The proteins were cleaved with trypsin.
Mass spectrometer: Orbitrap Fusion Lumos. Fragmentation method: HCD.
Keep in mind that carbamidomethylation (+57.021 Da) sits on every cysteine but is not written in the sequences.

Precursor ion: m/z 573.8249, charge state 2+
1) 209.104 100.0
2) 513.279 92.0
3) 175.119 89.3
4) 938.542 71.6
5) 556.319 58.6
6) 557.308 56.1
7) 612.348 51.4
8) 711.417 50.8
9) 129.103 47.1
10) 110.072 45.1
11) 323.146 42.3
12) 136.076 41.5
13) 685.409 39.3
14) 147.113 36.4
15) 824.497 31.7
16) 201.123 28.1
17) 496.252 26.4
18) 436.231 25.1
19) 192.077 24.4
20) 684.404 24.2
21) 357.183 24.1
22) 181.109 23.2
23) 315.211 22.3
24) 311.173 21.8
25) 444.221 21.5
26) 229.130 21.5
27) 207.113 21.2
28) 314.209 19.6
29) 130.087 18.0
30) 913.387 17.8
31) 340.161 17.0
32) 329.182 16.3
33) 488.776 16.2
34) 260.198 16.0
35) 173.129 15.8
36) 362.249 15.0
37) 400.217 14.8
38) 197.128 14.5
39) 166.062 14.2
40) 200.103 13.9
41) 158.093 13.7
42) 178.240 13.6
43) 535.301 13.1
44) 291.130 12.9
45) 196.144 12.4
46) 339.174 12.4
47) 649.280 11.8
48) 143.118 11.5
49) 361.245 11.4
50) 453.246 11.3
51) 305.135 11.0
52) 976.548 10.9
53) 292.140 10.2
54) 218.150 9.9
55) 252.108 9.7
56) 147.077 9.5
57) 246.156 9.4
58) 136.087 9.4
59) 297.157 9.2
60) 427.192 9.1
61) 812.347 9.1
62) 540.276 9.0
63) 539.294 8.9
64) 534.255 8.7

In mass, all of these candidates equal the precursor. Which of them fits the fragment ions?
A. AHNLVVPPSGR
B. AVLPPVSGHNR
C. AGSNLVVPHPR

The answer is A. The number of matched b and y ions is 10 for A, 3 for B and 1 for C.

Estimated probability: 0.99
Fragment assignments: 209.104 [b2], 513.279 [y5], 175.119 [y1], 938.542 [y9], 612.348 [y6], 711.417 [y7], 110.072 [immonium H], 323.146 [b3], 824.497 [y8], 496.252 [y5-NH3], 436.231 [b4], 181.109 [a2], 197.128 [int(VP)], 158.093 [y1-NH3], 535.301 [b5], 305.135 [b3-H2O], 252.108 [int(HN)]
Likely interfering peptide: AYTYDNGSEK, charge 2, m/z 574.25; its peaks: 147.113 [y1], 534.255 [y5], 649.280 [y6], 812.347 [y7], 913.387 [y8]